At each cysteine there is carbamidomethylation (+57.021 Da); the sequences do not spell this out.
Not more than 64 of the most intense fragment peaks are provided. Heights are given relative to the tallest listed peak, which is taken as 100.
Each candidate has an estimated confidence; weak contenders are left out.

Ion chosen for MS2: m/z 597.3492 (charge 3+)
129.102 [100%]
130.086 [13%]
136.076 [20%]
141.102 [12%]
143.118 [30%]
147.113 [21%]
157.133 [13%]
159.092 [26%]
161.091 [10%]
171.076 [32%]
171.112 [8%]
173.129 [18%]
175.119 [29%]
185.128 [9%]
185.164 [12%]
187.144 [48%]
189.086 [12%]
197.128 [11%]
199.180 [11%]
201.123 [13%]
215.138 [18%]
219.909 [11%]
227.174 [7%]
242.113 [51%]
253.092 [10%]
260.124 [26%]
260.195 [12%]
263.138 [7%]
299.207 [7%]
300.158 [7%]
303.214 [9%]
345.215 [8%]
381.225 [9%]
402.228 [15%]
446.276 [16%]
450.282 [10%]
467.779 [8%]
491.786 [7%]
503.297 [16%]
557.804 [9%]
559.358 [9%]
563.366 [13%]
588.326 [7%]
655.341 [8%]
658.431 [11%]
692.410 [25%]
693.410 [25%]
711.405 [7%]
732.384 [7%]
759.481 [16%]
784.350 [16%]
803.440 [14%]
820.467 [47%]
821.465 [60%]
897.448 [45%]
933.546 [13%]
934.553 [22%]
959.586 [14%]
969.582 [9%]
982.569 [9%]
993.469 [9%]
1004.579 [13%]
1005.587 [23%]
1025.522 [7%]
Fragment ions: 147.113 is y1 +K; 260.195 is y2 +L; 446.276 is y3 +W; 559.358 is y4 +L; 658.431 is y5 +V; 759.481 is y6 +T; 959.586 is y8 +SL; 129.102 is y1-H2O; 130.086 is y1-NH3; 300.158 is b5-H2O 2+; 557.804 is b10-H2O 2+; 159.092 is imm. W
Rank 1: VKHDHTLSLTVLWLK, 90%
PTMs: none; Monoisotopic mass: 1789.0250 Da; Error: +0.4 ppm; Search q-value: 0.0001; Source protein: Neuronal cell adhesion molecule (NRCAM, Q92823); Protein positions: 569-583; Stretches of unproven order: V1-L7, S8-L9

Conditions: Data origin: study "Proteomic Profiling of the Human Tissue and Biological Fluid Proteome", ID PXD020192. The analysed material came from Homo sapiens. Digested with trypsin. MS2 spectra: HCD, acquired on Q Exactive HF.